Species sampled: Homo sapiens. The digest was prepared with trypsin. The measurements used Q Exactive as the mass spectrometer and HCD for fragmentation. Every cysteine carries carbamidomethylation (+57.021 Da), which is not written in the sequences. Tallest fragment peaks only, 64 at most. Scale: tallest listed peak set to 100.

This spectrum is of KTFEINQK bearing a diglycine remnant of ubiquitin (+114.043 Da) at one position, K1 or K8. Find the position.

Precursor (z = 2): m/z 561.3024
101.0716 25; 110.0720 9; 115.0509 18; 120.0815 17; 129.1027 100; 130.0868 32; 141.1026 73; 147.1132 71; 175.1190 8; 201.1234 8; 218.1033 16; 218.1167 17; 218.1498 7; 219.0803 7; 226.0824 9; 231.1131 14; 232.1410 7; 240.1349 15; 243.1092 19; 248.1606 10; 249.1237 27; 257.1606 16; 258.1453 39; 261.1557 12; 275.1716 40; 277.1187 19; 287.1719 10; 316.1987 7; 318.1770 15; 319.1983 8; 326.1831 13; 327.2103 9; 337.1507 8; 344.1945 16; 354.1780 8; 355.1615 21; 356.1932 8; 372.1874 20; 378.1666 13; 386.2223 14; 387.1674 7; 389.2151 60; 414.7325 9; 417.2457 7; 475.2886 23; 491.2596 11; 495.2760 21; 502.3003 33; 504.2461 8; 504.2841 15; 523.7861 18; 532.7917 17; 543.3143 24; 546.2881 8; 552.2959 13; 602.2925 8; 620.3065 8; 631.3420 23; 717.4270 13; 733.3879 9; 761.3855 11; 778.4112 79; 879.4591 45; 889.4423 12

Supporting ion data: y1 at 147.1132, y6 at 778.4112 and y7 at 879.4591. Fit: K1, not K8. The modification is assigned to K1: K[+114.0429]TFEINQK.

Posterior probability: 0.99
Fragment annotation:
| m/z | ion |
|---|---|
| 147.1132 | y1 |
| 275.1716 | y2 |
| 389.2151 | y3 |
| 502.3003 | y4 |
| 631.3420 | y5 |
| 778.4112 | y6 |
| 879.4591 | y7 |
| 344.1945 | b2 |
| 491.2596 | b3 |
| 620.3065 | b4 |
| 733.3879 | b5 |
| 129.1027 | y1-H2O |
| 130.0868 | y1-NH3 |
| 257.1606 | y2-H2O |
| 258.1453 | y2-NH3 |
| 372.1874 | y3-NH3 |
| 761.3855 | y6-NH3 |
| 326.1831 | b2-H2O |
| 602.2925 | b4-H2O |
| 316.1987 | a2 |
| 552.2959 | precursor-H2O++ |
| 231.1131 | TF-H2O internal |
| 243.1092 | NQ internal |
| 249.1237 | TF internal |
| 277.1187 | FE internal |
| 356.1932 | INQ internal |
| 378.1666 | TFE internal |
| 504.2461 | FEIN internal |
| 101.0716 | imm(Q) |
| 120.0815 | imm(F) |